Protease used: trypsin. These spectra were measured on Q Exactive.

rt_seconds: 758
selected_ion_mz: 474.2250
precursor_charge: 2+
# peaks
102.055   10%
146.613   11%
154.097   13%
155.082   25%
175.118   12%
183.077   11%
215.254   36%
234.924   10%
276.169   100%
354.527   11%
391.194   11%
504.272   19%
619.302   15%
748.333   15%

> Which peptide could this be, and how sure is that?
{"QAEDIDTR": 0.99}

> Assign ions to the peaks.
102.055: imm. E, 175.118: y1, 183.077: b2-17, 276.169: y2, 391.194: y3, 504.272: y4, 619.302: y5, 748.333: y6

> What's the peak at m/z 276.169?
m/z 276.169 represents y2, namely the last 2 residues (TR), charge 1+.